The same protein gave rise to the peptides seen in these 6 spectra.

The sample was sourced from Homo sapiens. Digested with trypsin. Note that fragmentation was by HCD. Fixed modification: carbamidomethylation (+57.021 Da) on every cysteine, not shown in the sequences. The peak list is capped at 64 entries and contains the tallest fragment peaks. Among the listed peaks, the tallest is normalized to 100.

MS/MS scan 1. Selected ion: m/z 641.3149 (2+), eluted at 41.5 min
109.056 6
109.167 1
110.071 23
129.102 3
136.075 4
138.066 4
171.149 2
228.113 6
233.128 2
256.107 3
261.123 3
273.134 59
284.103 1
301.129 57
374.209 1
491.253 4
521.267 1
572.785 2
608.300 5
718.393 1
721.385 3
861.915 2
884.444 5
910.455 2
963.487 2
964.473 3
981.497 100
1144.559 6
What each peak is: y9 at 981.497, a2 at 273.134, b2 at 301.129, imm(H) at 110.071, y10 at 1144.559, y6 at 608.300, y8 at 884.444, imm(Y) at 136.075, y9(2+) at 491.253, y7 at 721.385, int(YP) at 261.123, y9-17 at 964.473, int(YP-28) at 233.128, y10(2+) at 572.785, y9-18 at 963.487, y5 at 521.267, int(PYI) at 374.209
Suggested sequence: HYPYISTRSSA (prob. 0.99)

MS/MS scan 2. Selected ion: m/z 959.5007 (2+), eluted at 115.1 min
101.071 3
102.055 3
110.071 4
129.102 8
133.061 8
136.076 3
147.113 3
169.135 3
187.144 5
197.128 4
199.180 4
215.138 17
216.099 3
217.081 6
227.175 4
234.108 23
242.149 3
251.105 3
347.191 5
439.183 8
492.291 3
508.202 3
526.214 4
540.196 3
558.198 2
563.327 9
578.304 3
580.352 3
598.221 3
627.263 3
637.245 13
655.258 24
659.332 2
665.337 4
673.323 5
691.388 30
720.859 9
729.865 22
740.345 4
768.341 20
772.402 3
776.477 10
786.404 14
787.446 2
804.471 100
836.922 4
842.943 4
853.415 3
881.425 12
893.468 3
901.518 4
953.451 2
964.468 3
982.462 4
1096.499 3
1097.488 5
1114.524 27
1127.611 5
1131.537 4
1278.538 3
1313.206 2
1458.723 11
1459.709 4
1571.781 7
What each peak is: b7 at 804.471, b6 at 691.388, y10 at 1114.524, int(PPEDSE) at 655.258, y2 at 234.108, b13(2+) at 729.865, int(IT) at 215.138, b14(2+) at 786.404, b13 at 1458.723, a7 at 776.477, b5 at 563.327, b13-18(2+) at 720.859, y1 at 133.061, int(PPED) at 439.183, b14 at 1571.781, y2-17 at 217.081, y10-17 at 1097.488, y3 at 347.191, int(IT-28) at 187.144, b10 at 1127.611, b12(2+) at 665.337, b8 at 901.518, b2 at 227.175, imm(H) at 110.071, int(PPEDS) at 526.214, int(IT-18) at 197.128, b15(2+) at 842.943, a2 at 199.180, b4 at 492.291, b16(2+) at 893.468, int(IQ) at 242.149, imm(Q) at 101.071, y2-18 at 216.099, y10-18 at 1096.499, imm(E) at 102.055, b7-17 at 787.446, int(PEDSE) at 558.198, y6-17 at 659.332
Suggested sequence: LIQHAQIPPEDSEIITN (prob. 0.99)

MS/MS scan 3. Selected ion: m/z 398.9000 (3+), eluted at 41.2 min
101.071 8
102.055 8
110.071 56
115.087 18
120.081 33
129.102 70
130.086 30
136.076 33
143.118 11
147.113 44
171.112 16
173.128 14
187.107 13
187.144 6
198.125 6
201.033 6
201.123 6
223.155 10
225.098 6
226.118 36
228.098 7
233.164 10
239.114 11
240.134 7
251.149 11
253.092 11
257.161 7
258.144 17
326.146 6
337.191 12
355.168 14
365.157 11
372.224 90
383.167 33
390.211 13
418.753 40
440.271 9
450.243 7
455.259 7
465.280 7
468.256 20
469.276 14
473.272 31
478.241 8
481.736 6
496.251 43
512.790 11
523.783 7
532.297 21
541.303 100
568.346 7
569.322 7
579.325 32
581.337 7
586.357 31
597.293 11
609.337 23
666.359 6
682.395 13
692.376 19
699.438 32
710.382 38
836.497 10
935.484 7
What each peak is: y10(2+) at 541.303, y3 at 372.224, y1-18 at 129.102, imm(H) at 110.071, y1 at 147.113, b5 at 496.251, y7(2+) at 418.753, int(PQ) at 226.118, int(GSTH) at 383.167, y6 at 699.438, y4 at 473.272, y5 at 586.357, y1-17 at 130.086, b6 at 609.337, y10-18(2+) at 532.297, a5 at 468.256, b3 at 258.144, b2 at 171.112, y8(2+) at 469.276, int(TH) at 239.114, a2 at 143.118, int(HI) at 251.149, y9(2+) at 512.790, y7 at 836.497, int(HI-28) at 223.155, imm(Q) at 101.071, b5-18 at 478.241, int(THIL) at 465.280, b3-18 at 240.134, y5-18 at 568.346, y2-18 at 257.161, a6 at 581.337, y4-18 at 455.259, int(PQ-28) at 198.125, int(STH) at 326.146
Suggested sequence: IGSTHILTPQK (prob. 0.99)

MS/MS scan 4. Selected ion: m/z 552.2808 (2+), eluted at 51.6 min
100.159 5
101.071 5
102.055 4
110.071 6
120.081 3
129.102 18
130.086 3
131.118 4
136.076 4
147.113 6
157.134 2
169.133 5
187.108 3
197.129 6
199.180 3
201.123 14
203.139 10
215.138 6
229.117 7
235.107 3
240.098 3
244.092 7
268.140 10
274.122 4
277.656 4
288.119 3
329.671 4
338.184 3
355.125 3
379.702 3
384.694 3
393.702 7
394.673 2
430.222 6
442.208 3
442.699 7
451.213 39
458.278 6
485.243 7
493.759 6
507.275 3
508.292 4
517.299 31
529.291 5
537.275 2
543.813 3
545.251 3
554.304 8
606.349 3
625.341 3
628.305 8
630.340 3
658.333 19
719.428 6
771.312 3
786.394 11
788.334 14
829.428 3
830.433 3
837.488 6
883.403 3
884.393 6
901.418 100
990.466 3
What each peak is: b7 at 901.418, b7(2+) at 451.213, b5 at 658.333, int(VE-28) at 201.123, b6 at 786.394, y2 at 203.139, b6(2+) at 393.702, int(QD) at 244.092, int(VE) at 229.117, b7-17(2+) at 442.699, b7-17 at 884.393, b3 at 430.222, b4 at 529.291, imm(Q) at 101.071, imm(E) at 102.055, b2 at 274.122, b5(2+) at 329.671, a5 at 630.340, y7 at 830.433, int(CRVE) at 545.251, b7-18 at 883.403, b6-18(2+) at 384.694, y8 at 990.466, b7-18(2+) at 442.208
Suggested sequence: LCRVEQDLA (prob. 0.99)

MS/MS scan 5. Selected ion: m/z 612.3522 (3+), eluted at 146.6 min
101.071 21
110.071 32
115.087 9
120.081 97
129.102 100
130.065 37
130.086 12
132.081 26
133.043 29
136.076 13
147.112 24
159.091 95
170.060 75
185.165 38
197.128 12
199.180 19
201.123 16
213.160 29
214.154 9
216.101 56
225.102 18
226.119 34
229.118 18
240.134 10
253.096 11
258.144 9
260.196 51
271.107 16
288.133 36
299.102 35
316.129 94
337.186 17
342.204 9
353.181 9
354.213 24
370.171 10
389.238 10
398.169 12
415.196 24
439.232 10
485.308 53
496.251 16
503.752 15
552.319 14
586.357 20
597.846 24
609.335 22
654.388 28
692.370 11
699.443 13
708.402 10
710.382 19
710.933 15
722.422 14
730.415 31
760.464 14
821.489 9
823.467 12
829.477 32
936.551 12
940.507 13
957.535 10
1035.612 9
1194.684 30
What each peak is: imm(W) at 159.091, b2 at 316.129, y4 at 485.308, y2 at 260.196, a2 at 288.133, imm(H) at 110.071, y11 at 1194.684, y12(2+) at 654.388, int(PQK) at 354.213, b3 at 415.196, y11(2+) at 597.846, imm(Q) at 101.071, y5 at 586.357, y13(2+) at 710.933, y14(2+) at 760.464, y6 at 699.443, int(IGS-18) at 240.134, int(STHI) at 439.232, int(IGS) at 258.144, int(EVL) at 342.204
Suggested sequence: WEVLIGSTHILTPQKL (prob. 0.99)

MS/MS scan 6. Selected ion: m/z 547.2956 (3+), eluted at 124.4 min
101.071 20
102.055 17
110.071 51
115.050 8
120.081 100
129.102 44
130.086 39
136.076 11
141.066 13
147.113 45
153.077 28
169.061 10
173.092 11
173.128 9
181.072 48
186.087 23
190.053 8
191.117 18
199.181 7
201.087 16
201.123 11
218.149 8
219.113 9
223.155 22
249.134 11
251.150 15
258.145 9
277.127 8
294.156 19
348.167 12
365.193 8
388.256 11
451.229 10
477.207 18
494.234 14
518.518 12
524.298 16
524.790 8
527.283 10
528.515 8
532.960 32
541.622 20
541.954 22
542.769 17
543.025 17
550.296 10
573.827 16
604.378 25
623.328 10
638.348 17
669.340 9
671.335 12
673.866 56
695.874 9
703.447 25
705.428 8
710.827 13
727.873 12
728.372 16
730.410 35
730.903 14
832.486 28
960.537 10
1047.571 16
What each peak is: y12(2+) at 673.866, imm(H) at 110.071, b1 at 181.072, y1 at 147.113, y1-18 at 129.102, y1-17 at 130.086, y13(2+) at 730.410, y7 at 832.486, a1 at 153.077, y5 at 604.378, y6 at 703.447, prec-17(3+)+i at 541.954, prec-17(3+) at 541.622, imm(Q) at 101.071, b2 at 294.156, y11(2+) at 638.348, imm(E) at 102.055, y10(2+) at 573.827, y9(2+) at 524.298, y9 at 1047.571, int(AE) at 201.087, b4 at 494.234, int(VT) at 201.123, int(AE-28) at 173.092, y8 at 960.537, int(VT-28) at 173.128, b3 at 365.193
Suggested sequence: [+43.0058]-HIAEVSQEVTRSLK (prob. 0.90)

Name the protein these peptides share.
Syntaxin-binding protein 1 (STXBP1, P61764).

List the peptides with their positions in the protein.
HIAEVSQEVTRSLK (295-308), LCRVEQDLA (365-373), LIQHAQIPPEDSEIITN (426-442), HYPYISTRSSA (498-508), WEVLIGSTHILTPQKL (563-578), IGSTHILTPQK (567-577).

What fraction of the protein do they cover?
67 of 594 residues, which is 11%.